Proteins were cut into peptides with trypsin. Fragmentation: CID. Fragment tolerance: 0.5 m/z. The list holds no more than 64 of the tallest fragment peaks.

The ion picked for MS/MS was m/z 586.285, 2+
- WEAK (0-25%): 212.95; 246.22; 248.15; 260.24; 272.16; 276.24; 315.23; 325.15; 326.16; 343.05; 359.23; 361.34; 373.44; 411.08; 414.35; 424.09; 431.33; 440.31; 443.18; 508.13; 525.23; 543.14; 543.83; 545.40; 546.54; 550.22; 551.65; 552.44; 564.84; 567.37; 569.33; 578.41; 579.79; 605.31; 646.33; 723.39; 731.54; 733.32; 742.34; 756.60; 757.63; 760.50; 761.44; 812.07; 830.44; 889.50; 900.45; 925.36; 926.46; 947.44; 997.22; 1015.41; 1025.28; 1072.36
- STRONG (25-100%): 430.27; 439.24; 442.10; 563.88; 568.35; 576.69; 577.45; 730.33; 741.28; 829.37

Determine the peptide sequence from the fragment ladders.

The precursor at m/z 586.285 with charge 2+ has a neutral mass of 1170.555 Da.

Stepping through the y ions from the C-terminus, beginning from water plus a proton (19.018):
y2 276.24: +257.22 = a gap that could be A + W, or E + K/Q, or R + T
y3 439.24: +163.00 = Y
y4 567.37: +128.13 = K/Q
y5 730.33: +162.96 = Y
y6 829.37: +99.04 = V
y7 900.45: +71.08 = A
y8 1015.41: +114.96 = D
Mass difference, last y ion to MH+: 156.15 = a gap that could be R, or G + V

Reading from the N-terminal end, the b series starts at a proton (1.007):
b(n) 272.16: +271.15 = a gap that could be D + R
b(n) 343.05: +70.89 = A
b(n) 442.10: +99.05 = V
b(n) 605.31: +163.21 = Y
b(n) 733.32: +128.01 = K/Q
Subtract the last b ion from the whole peptide (MH+, less water): 420.23 = unidentified residues

Partial sequence: <gap 156.15>DAVY(K/Q)Y<gap 257.22>.

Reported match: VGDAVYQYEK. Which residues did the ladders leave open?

156.15 = VG (calculated 156.090)
257.22 = EK (calculated 257.138)
Total: 1170.556 Da calculated, 1170.555 Da from the precursor.

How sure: 99%
Assignments: y2 at 276.24; y3 at 439.24; y4 at 567.37; y5 at 730.33; y6 at 829.37; y7 at 900.45; y8 at 1015.41; b3 at 272.16; b4 at 343.05; b5 at 442.10; b6 at 605.31; b7 at 733.32; y4-NH3 at 550.22; b4-H2O at 325.15; b4-NH3 at 326.16; a4 at 315.23; parent-H2O^2 at 577.45; y3 13C at 440.31; b5 13C at 443.18; y6 13C at 830.44